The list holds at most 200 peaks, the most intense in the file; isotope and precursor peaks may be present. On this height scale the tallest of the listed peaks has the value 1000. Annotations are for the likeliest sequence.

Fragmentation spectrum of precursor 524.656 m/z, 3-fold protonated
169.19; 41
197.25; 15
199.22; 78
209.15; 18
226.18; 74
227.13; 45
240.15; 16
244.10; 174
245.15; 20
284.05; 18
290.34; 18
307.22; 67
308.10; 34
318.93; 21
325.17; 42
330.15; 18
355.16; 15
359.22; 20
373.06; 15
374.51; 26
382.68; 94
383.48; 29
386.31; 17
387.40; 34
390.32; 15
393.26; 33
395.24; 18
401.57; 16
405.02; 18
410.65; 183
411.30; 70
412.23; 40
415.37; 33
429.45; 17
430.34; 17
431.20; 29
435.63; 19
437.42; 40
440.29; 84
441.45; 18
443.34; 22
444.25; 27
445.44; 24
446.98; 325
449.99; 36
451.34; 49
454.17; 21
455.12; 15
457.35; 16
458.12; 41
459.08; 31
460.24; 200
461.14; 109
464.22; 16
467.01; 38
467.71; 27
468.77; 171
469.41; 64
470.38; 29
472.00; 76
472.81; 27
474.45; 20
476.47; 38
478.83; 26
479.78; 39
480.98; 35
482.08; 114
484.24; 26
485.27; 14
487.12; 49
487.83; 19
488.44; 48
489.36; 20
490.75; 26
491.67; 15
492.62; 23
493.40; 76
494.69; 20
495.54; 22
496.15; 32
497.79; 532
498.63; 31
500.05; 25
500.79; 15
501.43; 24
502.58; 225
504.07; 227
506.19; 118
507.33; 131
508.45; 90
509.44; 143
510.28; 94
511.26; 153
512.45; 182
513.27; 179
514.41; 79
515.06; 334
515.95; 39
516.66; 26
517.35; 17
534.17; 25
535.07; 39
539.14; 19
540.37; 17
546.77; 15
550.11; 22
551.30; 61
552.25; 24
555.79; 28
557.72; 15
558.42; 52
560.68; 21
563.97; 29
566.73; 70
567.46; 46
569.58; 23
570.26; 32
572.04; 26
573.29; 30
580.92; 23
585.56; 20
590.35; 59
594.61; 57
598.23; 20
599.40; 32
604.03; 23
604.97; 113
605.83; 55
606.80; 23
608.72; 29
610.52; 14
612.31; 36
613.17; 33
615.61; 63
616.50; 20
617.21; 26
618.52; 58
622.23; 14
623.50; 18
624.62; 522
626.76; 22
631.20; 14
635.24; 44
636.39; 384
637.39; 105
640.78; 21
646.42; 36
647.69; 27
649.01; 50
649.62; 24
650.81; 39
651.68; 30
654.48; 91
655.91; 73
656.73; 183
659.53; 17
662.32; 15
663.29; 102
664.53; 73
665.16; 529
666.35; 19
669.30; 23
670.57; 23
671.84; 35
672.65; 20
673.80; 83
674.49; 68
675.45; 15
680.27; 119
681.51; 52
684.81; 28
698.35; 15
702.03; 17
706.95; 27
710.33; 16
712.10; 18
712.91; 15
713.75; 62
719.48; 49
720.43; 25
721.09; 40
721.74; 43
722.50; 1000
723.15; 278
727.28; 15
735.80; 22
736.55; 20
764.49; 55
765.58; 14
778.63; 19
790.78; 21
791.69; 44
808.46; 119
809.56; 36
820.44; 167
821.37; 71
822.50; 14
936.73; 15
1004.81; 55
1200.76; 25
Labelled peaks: 244.10 y2+, 440.29 y4+, 636.39 y6+, 764.49 y7+, 382.68 y7++, 446.98 y8++, 511.26 y9++, 624.62 y11++, 673.80 y12++, 722.50 y13++, 482.08 y13+++, 551.30 b5+, 680.27 b6+, 808.46 b7+, 468.77 b8++, 665.16 b12++, 663.29 b6-NH3+, 410.65 b11+++ or y11-H2O+++, 460.24 b8-NH3++ or b8-H2O++, 441.45 y4+ isotope, 552.25 b5+ isotope, 637.39 y6+ isotope, 765.58 y7+ isotope, 809.56 b7+ isotope
Rank 1: KPVPEEKKPVPVPK
How sure: 0.99
Chemical formula: C74H126N18O19; Calculated mass: 1570.9447 Da; Share of listed intensity explained: 36%; Bonds covered: 9 of 13; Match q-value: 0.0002; Residues whose order the peaks leave open: P4-E5, P9-V10, P11-V12, P13-K14

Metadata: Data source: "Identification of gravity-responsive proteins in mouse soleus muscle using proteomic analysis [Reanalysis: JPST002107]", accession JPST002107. Sample origin: Mus musculus. Cleaved with trypsin. Recorded with CID fragmentation (instrument: LTQ Orbitrap Elite). Expect fragment mass errors of up to 0.5 m/z.